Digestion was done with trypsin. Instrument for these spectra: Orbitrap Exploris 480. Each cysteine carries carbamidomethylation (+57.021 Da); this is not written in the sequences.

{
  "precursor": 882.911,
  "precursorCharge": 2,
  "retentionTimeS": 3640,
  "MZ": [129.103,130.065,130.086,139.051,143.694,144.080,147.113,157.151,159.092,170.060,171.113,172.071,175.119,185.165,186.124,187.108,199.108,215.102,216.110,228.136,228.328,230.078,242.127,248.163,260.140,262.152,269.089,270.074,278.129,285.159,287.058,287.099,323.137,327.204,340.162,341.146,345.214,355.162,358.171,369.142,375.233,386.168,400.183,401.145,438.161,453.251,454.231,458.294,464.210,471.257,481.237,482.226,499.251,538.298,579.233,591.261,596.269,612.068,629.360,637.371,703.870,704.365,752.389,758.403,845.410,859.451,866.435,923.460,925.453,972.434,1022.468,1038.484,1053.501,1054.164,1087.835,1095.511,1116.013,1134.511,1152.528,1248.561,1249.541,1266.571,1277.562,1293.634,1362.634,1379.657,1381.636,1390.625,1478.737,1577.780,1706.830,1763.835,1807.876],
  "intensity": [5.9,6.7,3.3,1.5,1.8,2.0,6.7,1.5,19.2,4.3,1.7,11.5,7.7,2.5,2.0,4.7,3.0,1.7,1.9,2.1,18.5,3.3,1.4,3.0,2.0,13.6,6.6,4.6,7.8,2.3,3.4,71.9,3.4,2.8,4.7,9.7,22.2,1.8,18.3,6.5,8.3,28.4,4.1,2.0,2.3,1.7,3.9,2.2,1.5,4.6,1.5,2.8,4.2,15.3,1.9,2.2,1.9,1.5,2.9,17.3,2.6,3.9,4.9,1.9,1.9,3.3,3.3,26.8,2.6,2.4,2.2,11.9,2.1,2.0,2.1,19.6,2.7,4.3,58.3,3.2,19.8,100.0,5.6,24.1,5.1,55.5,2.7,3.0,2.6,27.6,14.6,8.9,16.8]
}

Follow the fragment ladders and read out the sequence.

Precursor m/z 882.911, charge 2+, neutral mass 1763.807 Da.

From a start of water plus a proton (19.018), the y ions read from the C-terminal end:
y1 175.119: +156.101 = R
y2 262.152: +87.033 = S
y3 375.233: +113.081 = L/I
y4 538.298: +163.065 = Y
y5 637.371: +99.073 = V
y6 752.389: +115.018 = D
y7 866.435: +114.046 = N
y8 923.460: +57.025 = G
y9 1038.484: +115.024 = D
y10 1095.511: +57.027 = G
y11 1152.528: +57.017 = G
y12 1266.571: +114.043 = N
y13 1379.657: +113.086 = L/I
y14 1478.737: +99.080 = V
End of the y ladder to MH+: 286.08 = a gap that this step does not resolve

The b series goes from the N-terminus, and its starting value is a proton (1.007):
b2 172.071: +171.064 = a gap consistent with G + N
b3 287.099: +115.028 = D
b4 386.168: +99.069 = V
b5 499.251: +113.083 = L/I

Together the steps give [171.064 Da]DVLNGGDGNDVYLSR, with each open stretch written as its mass. Leu and Ile weigh the same, so both are written L.

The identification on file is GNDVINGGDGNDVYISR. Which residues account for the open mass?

171.064: GN, 171.064 by calculation
Whole peptide: calculated 1763.807 Da, measured 1763.807.

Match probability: 99%
Peaks accounted for: 1266.571 [y12]; 287.099 [b3]; 1152.528 [y11]; 1379.657 [y13]; 386.168 [b4]; 923.460 [y8]; 1249.541 [y12-NH3]; 1095.511 [y10]; 358.171 [a4]; 637.371 [y5]; 538.298 [y4]; 262.152 [y2]; 1038.484 [y9]; 172.071 [b2]; 375.233 [y3]; 175.119 [y1]; 269.089 [b3-H2O]; 369.142 [b4-NH3]; 1362.634 [y13-NH3]; 752.389 [y6]; 187.108 [int. DV-CO]; 270.074 [b3-NH3]; 471.257 [a5]; 1134.511 [y11-H2O]; 499.251 [b5]; 866.435 [y7]; 230.078 [int. ND]; 1248.561 [y12-H2O]; 482.226 [b5-NH3]; 327.204 [int. VIN]; 1478.737 [y14]; 228.136 [int. IN]; 596.269 [b6-NH3]; 215.102 [int. DV]; 481.237 [b5-H2O]